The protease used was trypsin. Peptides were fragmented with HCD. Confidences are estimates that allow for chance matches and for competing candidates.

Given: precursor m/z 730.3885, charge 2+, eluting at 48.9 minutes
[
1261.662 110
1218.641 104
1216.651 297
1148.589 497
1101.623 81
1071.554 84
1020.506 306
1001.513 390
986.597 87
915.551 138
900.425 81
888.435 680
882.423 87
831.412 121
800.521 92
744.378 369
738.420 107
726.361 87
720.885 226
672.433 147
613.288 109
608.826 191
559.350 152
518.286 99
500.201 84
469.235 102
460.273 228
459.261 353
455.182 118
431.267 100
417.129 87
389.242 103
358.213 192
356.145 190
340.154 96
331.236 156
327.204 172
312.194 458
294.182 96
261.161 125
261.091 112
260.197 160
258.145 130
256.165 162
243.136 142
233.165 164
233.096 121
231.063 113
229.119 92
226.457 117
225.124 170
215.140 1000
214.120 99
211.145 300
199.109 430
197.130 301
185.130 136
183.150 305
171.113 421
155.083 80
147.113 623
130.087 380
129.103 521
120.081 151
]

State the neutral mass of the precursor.
Multiplying (m/z − 1.00728) by 2 gives a neutral mass of 1458.762 Da.

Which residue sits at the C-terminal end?
Lysine [K].

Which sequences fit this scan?
- TPIFIGSPEEIEK (confident, 99%)

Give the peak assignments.
120.081 [imm. F], 129.103 [y1-H2O], 130.087 [y1-NH3], 147.113 [y1], 171.113 [a2], 183.150 [PI-CO internal], 199.109 [b2], 211.145 [PI internal], 215.140 [EI-CO internal], 225.124 [EI-H2O internal], 233.165 [IF-CO internal], 243.136 [EI internal], 258.145 [y2-H2O], 261.161 [IF internal], 294.182 [b3-H2O], 312.194 [b3], 356.145 [PEE internal], 358.213 [PIF internal], 389.242 [y3], 431.267 [a4], 459.261 [b4], 469.235 [PEEI internal], 518.286 [y4], 744.378 [y6], 831.412 [y7], 888.435 [y8], 1001.513 [y9], 1148.589 [y10], 1261.662 [y11]

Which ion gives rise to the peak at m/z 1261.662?
Ion y11 is the peak at m/z 1261.662: the last 11 residues (IFIGSPEEIEK), charge 1+.

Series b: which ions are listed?
b2, b3 and b4.

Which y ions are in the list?
y1, y3, y4, y6, y7, y8, y9, y10 and y11.

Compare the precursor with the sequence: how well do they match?
theoretical_mz=730.3876; error=+1.3 ppm.